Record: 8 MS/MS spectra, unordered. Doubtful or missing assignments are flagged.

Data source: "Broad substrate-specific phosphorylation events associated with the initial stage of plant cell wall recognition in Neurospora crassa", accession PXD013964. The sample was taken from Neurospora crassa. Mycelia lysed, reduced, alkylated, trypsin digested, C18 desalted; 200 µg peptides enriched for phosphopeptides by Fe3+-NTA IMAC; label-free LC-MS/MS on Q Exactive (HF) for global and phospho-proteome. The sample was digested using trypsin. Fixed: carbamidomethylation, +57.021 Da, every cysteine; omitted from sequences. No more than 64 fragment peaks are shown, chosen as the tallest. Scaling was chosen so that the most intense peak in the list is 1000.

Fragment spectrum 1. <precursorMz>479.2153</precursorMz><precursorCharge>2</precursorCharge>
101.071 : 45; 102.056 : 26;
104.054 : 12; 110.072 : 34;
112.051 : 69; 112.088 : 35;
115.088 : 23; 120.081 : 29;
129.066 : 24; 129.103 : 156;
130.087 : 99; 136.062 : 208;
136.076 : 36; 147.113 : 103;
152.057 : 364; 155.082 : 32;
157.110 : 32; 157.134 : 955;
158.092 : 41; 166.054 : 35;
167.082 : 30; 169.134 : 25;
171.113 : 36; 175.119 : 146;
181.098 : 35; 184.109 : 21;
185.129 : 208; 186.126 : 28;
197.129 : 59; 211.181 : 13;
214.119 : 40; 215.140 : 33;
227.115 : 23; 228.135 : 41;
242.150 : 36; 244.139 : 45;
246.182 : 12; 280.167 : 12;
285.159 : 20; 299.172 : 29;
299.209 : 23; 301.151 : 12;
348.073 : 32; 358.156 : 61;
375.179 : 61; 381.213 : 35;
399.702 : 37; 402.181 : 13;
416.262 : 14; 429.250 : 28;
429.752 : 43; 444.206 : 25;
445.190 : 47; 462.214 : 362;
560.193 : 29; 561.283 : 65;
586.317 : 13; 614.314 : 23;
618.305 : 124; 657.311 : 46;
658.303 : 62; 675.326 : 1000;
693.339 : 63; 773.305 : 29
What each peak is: y(7)-H3PO4+ = 675.326 | a(2)+ = 157.134 | y(4)-H3PO4+ = 462.214 | b(2)+ = 185.129 | y(1)+ = 175.119 | y(6)-H3PO4+ = 618.305 | y(5)-H3PO4+ = 561.283 | y(3)-H3PO4+ = 375.179 | y(2)-H3PO4+ = 244.139 | y(1)-NH3+ = 158.092 | internal LGG = 228.135 | internal GGV = 214.119 | b(3)+ = 242.150 | internal LG = 171.113 | immonium R-NH3 = 112.088 | y(1)-H2O+ = 157.110 | y(4)+ = 560.193 | b(4)+ = 299.172 | y(7)+ = 773.305 | internal GGVS = 301.151 | immonium M = 104.054
Proposed peptide: ALGGVSMS(+79.97)R (95%)
Chemical formula: C35H65N12O15PS | Backbone bonds with an ion: 5 of 8 | Taxon: Neurospora crassa

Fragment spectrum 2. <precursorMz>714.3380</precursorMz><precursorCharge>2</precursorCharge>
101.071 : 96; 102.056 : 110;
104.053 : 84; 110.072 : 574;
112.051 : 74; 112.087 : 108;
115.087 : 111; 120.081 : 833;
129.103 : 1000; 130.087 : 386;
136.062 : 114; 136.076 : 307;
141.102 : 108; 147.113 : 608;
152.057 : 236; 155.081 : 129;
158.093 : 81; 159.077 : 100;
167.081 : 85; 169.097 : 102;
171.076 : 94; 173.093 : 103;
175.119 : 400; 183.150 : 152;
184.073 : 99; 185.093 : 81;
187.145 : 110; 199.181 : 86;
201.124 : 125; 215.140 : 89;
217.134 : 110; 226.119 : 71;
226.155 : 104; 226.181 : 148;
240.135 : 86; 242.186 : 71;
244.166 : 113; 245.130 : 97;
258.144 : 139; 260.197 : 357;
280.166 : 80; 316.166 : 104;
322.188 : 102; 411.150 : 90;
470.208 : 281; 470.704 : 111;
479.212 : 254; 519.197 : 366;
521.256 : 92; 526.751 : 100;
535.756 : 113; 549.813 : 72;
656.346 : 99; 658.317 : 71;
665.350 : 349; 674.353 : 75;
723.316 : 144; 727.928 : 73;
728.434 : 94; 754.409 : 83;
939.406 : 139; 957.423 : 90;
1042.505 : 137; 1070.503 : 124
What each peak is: y(1)-H2O+ = 129.103 | immonium F = 120.081 | y(1)+ = 147.113 | immonium H = 110.072 | y(1)-NH3+ = 130.087 | b(9)-H2O++ = 519.197 | y(2)+ = 260.197 | prec-H3PO4++ = 665.350 | b(9)-H3PO4++ = 479.212 | b(7)-H3PO4+ = 723.316 | b(10)-H3PO4+ = 1070.503 | b(10)-H3PO4++ = 535.756 | immonium R-NH3 = 112.087 | b(5)-H3PO4+ = 521.256 | b(7)++ = 411.150 | b(9)-H3PO4+ = 957.423 | y(2)-H2O+ = 242.186
Proposed peptide: HS(+79.97)RASSDFSLLK (35%); HSRAS(+79.97)SDFSLLK (30%); HSRASS(+79.97)DFSLLK (20%)
Taxon: Neurospora crassa

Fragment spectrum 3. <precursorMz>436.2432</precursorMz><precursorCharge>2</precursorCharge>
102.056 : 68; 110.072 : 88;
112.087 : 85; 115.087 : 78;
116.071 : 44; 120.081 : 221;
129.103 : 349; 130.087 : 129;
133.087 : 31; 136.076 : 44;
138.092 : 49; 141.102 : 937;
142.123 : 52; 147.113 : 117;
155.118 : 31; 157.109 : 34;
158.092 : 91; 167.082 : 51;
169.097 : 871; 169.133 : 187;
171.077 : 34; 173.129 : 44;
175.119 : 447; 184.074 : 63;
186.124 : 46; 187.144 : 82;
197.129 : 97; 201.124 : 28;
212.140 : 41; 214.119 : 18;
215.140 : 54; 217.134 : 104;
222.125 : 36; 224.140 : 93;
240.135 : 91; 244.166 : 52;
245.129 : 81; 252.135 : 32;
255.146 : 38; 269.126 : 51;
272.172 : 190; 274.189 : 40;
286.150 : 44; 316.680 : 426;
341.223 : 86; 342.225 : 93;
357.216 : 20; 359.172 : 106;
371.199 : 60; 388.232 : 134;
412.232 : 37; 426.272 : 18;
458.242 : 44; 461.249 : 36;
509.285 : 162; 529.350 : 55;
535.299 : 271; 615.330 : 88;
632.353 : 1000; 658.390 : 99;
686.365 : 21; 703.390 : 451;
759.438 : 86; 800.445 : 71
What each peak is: y(5)+ = 632.353 | a(2)+ = 141.102 | b(2)+ = 169.097 | y(6)+ = 703.390 | y(1)+ = 175.119 | y(5)++ = 316.680 | y(4)+ = 535.299 | immonium F = 120.081 | y(3)+ = 388.232 | internal PFN = 359.172 | internal PF-CO = 217.134 | y(1)-NH3+ = 158.092 | b(3)+ = 240.135 | y(5)-NH3+ = 615.330 | immonium R-NH3 = 112.087 | internal PF = 245.129 | y(7)+ = 800.445 | internal NV-CO = 186.124 | internal PFNV = 458.242 | a(3)+ = 212.140 | y(2)+ = 274.189 | b(3)-H2O+ = 222.125 | y(1)-H2O+ = 157.109 | y(6)-NH3+ = 686.365 | internal NV = 214.119
Proposed peptide: APAPFNVR (99%)
Chemical formula: C40H62N12O10 | Backbone bonds with an ion: 7 of 7 | Taxon: Neurospora crassa

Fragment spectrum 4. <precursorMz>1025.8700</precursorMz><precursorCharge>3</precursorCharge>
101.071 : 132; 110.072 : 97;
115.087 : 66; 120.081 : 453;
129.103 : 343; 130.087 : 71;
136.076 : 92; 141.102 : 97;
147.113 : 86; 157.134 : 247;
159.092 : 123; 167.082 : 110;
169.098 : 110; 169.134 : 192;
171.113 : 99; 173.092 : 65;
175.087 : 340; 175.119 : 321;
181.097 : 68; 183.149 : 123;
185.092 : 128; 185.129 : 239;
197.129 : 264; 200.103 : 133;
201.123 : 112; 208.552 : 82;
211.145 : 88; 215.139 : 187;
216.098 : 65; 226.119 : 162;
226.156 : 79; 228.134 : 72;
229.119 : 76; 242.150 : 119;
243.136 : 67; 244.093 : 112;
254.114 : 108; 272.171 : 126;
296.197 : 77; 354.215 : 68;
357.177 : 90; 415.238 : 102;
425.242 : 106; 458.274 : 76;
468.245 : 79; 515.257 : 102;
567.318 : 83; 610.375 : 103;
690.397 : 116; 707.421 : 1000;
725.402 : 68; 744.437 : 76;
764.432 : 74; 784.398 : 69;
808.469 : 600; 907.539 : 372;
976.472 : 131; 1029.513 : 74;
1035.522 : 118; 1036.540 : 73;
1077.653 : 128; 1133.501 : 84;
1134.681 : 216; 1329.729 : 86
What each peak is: y(6)+ = 707.421 | y(7)+ = 808.469 | y(8)+ = 907.539 | y(1)+ = 175.119 | immonium Q = 101.071 | y(10)+ = 1077.653 | b(11)-H3PO4+ = 1035.522 | y(6)-NH3+ = 690.397 | internal PVVE = 425.242 | y(5)+ = 610.375 | internal ELGG = 357.177 | b(11)+ = 1133.501 | internal PSSPVV = 567.318 | internal PVPSS = 468.245 | internal PVV = 296.197 | internal LGG = 228.134 | y(6)++ = 354.215
Proposed peptide: GSTSS(+79.97)PRPSPVPSSPVVELGGLVTPPPQIR (40%); GSTSSPRPS(+79.97)PVPSSPVVELGGLVTPPPQIR (20%); GSTS(+79.97)SPRPSPVPSSPVVELGGLVTPPPQIR (10%); GS(+79.97)TSSPRPSPVPSSPVVELGGLVTPPPQIR (10%)

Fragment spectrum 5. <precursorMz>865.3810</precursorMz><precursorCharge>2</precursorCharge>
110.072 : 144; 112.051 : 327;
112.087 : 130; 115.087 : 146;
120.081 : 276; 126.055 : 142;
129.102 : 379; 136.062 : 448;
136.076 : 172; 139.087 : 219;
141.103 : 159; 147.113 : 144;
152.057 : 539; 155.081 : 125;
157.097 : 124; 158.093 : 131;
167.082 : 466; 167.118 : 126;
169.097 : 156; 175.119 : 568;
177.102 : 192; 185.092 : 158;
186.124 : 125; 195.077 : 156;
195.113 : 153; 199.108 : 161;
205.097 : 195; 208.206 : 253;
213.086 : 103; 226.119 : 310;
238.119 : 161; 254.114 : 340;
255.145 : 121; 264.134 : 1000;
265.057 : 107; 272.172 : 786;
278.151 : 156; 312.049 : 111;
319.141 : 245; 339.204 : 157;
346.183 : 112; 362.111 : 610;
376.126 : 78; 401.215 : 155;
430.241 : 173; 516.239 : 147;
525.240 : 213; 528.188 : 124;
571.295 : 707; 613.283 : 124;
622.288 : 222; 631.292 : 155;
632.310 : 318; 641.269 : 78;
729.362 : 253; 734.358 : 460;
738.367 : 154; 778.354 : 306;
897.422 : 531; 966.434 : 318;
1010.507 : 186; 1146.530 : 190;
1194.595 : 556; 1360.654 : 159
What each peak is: y(5)+ = 571.295 | internal PPS(+79.97) = 362.111 | y(1)+ = 175.119 | y(10)+ = 1194.595 | y(7)+ = 897.422 | y(6)+ = 734.358 | b(3)-H2O+ = 254.114 | y(11)-H3PO4++ = 632.310 | y(13)++ = 778.354 | y(13)-H3PO4++ = 729.362 | b(7)-H3PO4+ = 622.288 | y(8)+ = 1010.507 | immonium Y = 136.076 | y(12)-H3PO4+ = 1360.654 | y(1)-NH3+ = 158.093 | immonium R-NH3 = 112.087 | y(3)+ = 346.183
Proposed peptide: SSPPS(+79.97)PSIYYPQGNR (98%)
Chemical formula: C73H109N20O27P | Backbone bonds with an ion: 8 of 14 | Taxon: Neurospora crassa

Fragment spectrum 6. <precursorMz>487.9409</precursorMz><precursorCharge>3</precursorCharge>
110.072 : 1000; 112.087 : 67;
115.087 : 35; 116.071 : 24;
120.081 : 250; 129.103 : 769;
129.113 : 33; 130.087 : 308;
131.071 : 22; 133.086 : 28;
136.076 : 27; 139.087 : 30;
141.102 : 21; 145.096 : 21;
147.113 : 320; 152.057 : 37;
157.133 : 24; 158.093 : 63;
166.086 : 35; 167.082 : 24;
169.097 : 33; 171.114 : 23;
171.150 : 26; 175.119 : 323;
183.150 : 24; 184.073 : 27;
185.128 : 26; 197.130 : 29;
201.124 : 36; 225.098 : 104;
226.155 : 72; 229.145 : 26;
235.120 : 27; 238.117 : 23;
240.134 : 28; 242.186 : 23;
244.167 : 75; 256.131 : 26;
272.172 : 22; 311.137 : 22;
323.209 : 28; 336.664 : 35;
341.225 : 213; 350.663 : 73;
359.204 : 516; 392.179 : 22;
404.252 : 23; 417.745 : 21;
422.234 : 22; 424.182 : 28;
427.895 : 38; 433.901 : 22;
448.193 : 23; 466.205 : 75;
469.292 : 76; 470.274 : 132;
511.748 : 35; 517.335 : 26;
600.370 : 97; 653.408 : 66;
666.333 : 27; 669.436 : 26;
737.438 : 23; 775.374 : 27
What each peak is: y(1)-H2O+ = 129.103 | y(1)+ = 147.113 | y(1)-NH3+ = 130.087 | y(3)+ = 341.225 | y(2)+ = 244.167 | y(2)-H2O+ = 226.155 | y(3)-H2O+ = 323.209 | b(7)-H2O+ = 775.374 | y(6)+ = 669.436 | b(2)+ = 242.186 | y(3)++ = 171.114
Proposed peptide: KLTATT(+79.97)PSLKPPK (70%); KLTAT(+79.97)TPSLKPPK (10%); KLT(+79.97)ATTPSLKPPK (5%)
Taxon: Neurospora crassa

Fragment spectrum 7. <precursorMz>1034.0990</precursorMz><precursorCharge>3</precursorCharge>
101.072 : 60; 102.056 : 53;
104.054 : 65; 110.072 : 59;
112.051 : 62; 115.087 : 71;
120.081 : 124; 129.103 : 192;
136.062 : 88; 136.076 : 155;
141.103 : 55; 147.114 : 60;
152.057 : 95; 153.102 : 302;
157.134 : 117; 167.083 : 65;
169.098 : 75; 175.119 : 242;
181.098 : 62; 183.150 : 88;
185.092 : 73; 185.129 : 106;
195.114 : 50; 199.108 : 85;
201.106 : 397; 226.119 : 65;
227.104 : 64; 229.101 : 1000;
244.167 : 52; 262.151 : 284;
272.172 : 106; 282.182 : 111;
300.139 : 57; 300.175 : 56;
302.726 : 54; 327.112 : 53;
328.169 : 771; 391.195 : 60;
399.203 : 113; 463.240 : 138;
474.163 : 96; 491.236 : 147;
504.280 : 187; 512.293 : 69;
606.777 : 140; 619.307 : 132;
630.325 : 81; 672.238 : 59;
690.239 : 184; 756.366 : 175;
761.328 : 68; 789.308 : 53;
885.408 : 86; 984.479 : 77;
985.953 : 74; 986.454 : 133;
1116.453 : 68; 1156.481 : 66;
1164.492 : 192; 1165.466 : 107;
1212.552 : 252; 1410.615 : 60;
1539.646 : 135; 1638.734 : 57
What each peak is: internal PMV = 328.169 | y(2)+ = 262.151 | y(10)+ = 1212.552 | y(1)+ = 175.119 | y(20)-H3PO4++ = 1164.492 | y(4)+ = 504.280 | internal PSCETD = 690.239 | y(6)+ = 756.366 | immonium Y = 136.076 | internal PMVY = 491.236 | y(10)++ = 606.777 | y(8)+ = 986.454 | y(5)+ = 619.307 | a(2)+ = 157.134 | b(3)+ = 282.182 | b(2)+ = 185.129 | internal PSCE = 474.163 | y(7)+ = 885.408 | b(5)+ = 512.293 | immonium M = 104.054 | y(3)+ = 391.195 | y(12)-H3PO4+ = 1410.615 | immonium H = 110.072 | internal APM = 300.139 | y(14)-H3PO4+ = 1638.734 | immonium E = 102.056
Proposed peptide: IAPMVYPSCETDVES(+79.97)EPETEHDLESR (98%)
Chemical formula: C126H195N32O53PS2 | Backbone bonds with an ion: 12 of 25 | Taxon: Neurospora crassa

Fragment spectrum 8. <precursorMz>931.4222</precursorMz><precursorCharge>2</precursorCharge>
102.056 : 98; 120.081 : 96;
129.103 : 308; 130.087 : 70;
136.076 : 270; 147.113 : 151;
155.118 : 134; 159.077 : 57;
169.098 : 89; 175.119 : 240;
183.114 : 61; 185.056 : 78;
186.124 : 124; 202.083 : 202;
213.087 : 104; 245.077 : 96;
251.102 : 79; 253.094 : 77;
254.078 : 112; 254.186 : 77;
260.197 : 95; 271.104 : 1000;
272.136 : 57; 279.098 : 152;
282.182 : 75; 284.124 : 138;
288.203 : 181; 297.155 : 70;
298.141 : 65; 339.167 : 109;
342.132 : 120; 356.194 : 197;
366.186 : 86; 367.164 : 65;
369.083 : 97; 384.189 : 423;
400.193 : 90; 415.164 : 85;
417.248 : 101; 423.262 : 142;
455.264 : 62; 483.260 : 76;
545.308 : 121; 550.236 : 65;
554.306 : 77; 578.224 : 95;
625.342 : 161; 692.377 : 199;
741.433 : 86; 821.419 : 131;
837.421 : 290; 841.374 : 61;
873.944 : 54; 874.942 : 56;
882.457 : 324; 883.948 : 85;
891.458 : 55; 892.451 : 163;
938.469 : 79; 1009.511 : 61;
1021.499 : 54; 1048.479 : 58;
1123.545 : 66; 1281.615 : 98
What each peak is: b(3)-H3PO4+ = 271.104 | b(4)-H3PO4+ = 384.189 | y(1)-H2O+ = 129.103 | y(7)+ = 837.421 | immonium Y = 136.076 | b(2)+ = 202.083 | y(5)+ = 625.342 | y(1)+ = 147.113 | y(3)+ = 423.262 | internal PDA = 284.124 | internal PD = 213.087 | y(12)+ = 1281.615 | b(3)+ = 369.083 | y(2)+ = 260.197 | internal PDAM = 415.164 | y(8)+ = 938.469 | b(2)-NH3+ = 185.056 | y(4)+ = 554.306 | b(5)-H3PO4+ = 483.260 | y(1)-NH3+ = 130.087 | y(10)+ = 1123.545 | y(9)+ = 1009.511 | internal SA = 159.077
Proposed peptide: SNS(+79.97)IVSANATPDAMYLK (98%)
Chemical formula: C76H125N20O30PS | Backbone bonds with an ion: 12 of 16 | Taxon: Neurospora crassa